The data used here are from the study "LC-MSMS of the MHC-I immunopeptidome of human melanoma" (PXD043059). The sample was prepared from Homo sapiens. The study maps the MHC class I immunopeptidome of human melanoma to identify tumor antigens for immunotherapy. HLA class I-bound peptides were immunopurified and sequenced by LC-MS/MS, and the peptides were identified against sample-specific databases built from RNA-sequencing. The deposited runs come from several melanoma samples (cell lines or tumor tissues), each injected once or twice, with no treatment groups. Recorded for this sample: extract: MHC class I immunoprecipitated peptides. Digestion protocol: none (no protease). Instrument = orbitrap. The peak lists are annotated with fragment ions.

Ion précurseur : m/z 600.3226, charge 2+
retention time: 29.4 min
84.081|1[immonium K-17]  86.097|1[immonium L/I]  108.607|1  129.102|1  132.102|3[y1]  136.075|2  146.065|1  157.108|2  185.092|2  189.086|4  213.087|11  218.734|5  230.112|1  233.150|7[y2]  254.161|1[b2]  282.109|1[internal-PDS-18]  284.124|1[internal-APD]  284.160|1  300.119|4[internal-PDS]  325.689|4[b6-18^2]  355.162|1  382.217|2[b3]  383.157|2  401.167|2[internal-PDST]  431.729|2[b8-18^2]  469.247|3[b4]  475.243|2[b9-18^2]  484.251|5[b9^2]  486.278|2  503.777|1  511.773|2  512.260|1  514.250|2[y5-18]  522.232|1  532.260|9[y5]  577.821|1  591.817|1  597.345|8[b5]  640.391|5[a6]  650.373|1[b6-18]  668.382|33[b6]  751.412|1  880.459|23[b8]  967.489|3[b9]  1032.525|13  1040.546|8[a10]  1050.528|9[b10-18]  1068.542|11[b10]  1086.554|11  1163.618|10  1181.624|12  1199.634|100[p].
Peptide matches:
- RPQSKAPDSTL (high)
PTMs: none
Molecular formula: C50H86N16O18
Theoretical neutral mass: 1198.6306 Da
Bond coverage: 8 of 10
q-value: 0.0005
Protein match: E3 ubiquitin-protein ligase MGRN1 (MGRN1, O60291)
Location: 445-455
Order taken from the database: R1-P2, P7-D8